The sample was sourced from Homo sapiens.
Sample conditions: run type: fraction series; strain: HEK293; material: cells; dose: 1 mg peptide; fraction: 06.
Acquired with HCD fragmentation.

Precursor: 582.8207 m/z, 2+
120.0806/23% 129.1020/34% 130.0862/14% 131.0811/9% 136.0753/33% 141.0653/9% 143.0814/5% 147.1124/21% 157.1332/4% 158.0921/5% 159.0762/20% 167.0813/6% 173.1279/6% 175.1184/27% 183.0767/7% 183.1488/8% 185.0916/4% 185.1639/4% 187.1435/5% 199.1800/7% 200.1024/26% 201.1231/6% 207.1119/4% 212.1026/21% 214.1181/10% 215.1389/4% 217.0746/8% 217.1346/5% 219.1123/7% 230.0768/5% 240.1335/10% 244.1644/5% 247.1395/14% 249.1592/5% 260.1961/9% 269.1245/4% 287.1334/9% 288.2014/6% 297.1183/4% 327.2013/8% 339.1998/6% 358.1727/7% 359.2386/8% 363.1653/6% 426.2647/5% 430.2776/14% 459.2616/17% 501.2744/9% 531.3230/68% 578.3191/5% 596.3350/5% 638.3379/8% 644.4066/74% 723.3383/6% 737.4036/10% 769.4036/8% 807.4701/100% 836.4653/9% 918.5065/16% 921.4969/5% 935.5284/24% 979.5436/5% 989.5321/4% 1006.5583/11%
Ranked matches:
* ASAQYITAALR | 99%
Modified residues: none; Elemental formula: C51H85N15O16; Calculated monoisotopic mass: 1163.6299 Da; Error: -2.6 ppm; From protein: Ubiquitin carboxyl-terminal hydrolase 14 (USP14, P54578); Location: 147-157; Organism: Homo sapiens; Observed mass: 1163.627 Da; Residues the ladder does not order: A1-S2
Fragment annotation: 175.12 = y1 | 288.20 = y2 | 359.24 = y3 | 430.28 = y4 | 531.32 = y5 | 644.41 = y6 | 807.47 = y7 | 935.53 = y8 | 1006.56 = y9 | 159.08 = b2 | 358.17 = b4 | 158.09 = y1-17 | 918.51 = y8-17 | 459.26 = y8-18^2 | 989.53 = y9-17 | 141.07 = b2-18 | 212.10 = b3-18 | 131.08 = a2 | 143.08 = internal AA | 187.14 = internal IT-28 | 200.10 = internal AQ | 215.14 = internal IT | 269.12 = internal SAQ-18 | 287.13 = internal SAQ | 363.17 = internal AQY | 136.08 = imm Y